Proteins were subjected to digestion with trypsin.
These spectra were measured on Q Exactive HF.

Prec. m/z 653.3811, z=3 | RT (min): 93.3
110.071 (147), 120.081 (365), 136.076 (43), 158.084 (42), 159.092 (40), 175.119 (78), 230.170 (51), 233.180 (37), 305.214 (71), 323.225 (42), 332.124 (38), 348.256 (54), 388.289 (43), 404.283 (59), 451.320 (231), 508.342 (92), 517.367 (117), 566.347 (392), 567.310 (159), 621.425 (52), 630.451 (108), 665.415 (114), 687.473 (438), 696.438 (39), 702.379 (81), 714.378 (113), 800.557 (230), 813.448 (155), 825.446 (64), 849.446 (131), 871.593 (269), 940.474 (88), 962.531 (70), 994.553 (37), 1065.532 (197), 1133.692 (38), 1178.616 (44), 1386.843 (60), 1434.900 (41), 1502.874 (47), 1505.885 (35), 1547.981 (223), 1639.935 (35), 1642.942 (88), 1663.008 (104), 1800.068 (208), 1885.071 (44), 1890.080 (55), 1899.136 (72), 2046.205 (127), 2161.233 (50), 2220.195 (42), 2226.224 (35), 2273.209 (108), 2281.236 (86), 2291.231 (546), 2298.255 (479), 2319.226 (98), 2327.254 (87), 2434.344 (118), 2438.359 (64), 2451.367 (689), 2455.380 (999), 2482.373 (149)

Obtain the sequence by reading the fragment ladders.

In neutral form, the 3+ precursor at m/z 653.3811 has a mass of 1957.121 Da.

y series read C-terminus first; origin at water plus a proton (19.018):
y1 451.320: +432.302 = K(+304.21)
y2 566.347: +115.027 = D
y3 665.415: +99.068 = V
y4 825.446: +160.031 = C(+57.02)
y5 940.474: +115.028 = D
Spacing between the final y ion and MH+: 1017.65 = an unread stretch

Reading the b ions from the N-terminus, with a proton (1.007) as the start:
b1 404.283: +403.276 = V with the terminal +304.21
b2 517.367: +113.084 = L/I
b3 630.451: +113.084 = L/I
b4 687.473: +57.022 = G
b5 800.557: +113.084 = L/I
b6 871.593: +71.036 = A
b8 1133.692: +262.099 = maybe D + F, or M + M; order not shown

Across the two ladders, b 871.593 to the complement of y 940.474: 147.07 = F

The matched sequence, [TMTpro]-VIIGLAFDC[Carbamidomethyl]VDK[TMTpro], has a theoretical mass of 1957.120 Da. Note that the steps do not separate L from I.

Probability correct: 99%
Assignments: 687.473 is b4, 566.347 is y2, 120.081 is imm(F), 871.593 is b6, 451.320 is y1, 800.557 is b5, 517.367 is b2, 665.415 is y3, 630.451 is b3, 940.474 is y5, 305.214 is whole tag, 825.446 is y4, 404.283 is b1, 1133.692 is b8